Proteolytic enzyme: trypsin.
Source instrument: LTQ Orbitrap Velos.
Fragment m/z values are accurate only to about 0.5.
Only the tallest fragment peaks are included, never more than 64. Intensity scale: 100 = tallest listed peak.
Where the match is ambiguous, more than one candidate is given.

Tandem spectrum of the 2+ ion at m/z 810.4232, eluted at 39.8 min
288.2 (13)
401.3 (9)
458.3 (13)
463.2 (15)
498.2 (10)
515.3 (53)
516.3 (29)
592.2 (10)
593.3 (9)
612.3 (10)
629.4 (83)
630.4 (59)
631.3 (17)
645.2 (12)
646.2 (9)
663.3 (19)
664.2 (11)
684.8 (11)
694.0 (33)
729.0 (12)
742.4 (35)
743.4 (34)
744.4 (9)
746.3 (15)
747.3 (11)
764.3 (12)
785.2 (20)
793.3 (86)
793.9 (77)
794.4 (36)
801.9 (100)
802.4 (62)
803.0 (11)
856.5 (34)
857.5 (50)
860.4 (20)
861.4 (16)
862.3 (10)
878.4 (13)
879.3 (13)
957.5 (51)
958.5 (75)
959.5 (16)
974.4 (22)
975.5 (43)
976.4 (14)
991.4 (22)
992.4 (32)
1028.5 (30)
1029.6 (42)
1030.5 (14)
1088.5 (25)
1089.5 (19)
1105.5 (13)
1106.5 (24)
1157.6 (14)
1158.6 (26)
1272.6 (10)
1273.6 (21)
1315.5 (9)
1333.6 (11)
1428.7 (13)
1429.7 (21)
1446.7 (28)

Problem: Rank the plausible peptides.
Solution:
1) FSLDEATNLNGGLLR: secure

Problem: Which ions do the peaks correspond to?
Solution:
- parent-18^2, 801.9
- y6, 629.4
- parent-17^2, 802.4
- y5, 515.3
- y9, 957.5
- y7, 742.4
- y8, 856.5
- y10, 1028.5
- b10-17, 1088.5
- b9, 991.4
- b9-17, 974.4
- b8-18, 860.4
- b10-17 13C, 1089.5
- b6, 663.3
- b4, 463.2
- b7-18, 746.3
- y11, 1157.6
- b14-17, 1428.7
- y4, 458.3
- b8, 878.4
- y2, 288.2
- b10, 1105.5
- b6-18, 645.2
- b7, 764.3
- y5-17, 498.2
- y6-17, 612.3
- y12, 1272.6
- b5, 592.2
- b13-17, 1315.5
- y3, 401.3